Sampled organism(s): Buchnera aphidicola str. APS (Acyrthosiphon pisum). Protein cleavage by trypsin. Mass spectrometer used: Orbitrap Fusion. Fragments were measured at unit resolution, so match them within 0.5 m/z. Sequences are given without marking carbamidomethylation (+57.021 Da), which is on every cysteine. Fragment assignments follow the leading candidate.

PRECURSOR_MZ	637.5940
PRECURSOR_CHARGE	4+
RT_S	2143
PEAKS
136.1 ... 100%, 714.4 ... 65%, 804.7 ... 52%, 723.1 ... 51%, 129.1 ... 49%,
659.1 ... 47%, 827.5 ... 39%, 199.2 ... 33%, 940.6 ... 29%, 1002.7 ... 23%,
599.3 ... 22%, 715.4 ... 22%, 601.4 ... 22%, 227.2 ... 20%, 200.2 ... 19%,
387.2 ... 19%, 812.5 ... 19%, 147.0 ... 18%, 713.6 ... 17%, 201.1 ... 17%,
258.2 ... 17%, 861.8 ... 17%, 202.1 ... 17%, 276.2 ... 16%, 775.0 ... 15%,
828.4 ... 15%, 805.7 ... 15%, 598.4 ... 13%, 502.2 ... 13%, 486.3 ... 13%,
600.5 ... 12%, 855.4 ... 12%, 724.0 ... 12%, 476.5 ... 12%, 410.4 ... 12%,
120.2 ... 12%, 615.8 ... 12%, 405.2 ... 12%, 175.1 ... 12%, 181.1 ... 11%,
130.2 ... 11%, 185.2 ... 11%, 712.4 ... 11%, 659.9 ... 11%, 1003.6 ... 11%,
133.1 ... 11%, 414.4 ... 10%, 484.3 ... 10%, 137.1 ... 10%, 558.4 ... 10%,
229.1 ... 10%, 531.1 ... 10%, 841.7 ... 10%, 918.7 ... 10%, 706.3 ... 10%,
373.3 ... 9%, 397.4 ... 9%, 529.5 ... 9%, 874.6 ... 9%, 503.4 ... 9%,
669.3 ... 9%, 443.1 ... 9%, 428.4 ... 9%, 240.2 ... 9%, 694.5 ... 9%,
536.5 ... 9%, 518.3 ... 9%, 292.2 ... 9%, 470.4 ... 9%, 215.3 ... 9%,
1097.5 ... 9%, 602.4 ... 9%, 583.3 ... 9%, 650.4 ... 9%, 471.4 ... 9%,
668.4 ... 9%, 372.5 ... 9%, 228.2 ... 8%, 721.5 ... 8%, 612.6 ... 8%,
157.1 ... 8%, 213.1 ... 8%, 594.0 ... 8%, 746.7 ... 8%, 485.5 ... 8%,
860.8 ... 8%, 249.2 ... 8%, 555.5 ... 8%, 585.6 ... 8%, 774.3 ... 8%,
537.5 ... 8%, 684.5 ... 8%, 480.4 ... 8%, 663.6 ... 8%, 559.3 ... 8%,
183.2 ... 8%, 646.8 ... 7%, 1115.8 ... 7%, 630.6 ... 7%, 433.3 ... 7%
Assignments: y1 +K = 147.0, y2 +E = 276.2, y3 +E = 405.2, y4 +I = 518.3, y7 +ENL = 874.6, y8 +K = 1002.7, y9 +I = 1115.8, y11 2+ +SN = 659.1, y12 2+ +Q = 723.1, y13 2+ +Y = 804.7, y15 2+ +DL = 918.7, b2 +IL = 227.2, b4 +KE = 484.3, b5 +D = 599.3, b6 +L = 712.4, b7 +D = 827.5, b7 2+ = 414.4, b8 +L = 940.6, b11 2+ +YQS = 659.9, y1-H2O = 129.1, y2-H2O = 258.2, y3-H2O = 387.2, a2 = 199.2, a6 = 684.5, Y immonium = 136.1, b7 isotope = 828.4, y8 isotope = 1003.6
Best candidate: ILKEDLDLYQSNIKENLIEEK - 0.99
Formula: C113H187N27O39
Error: -0.4 ppm
Bond coverage: 16 of 20
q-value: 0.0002
Observed mass: 2546.347 Da
Stretches of unproven order: K3-E4, E15-L17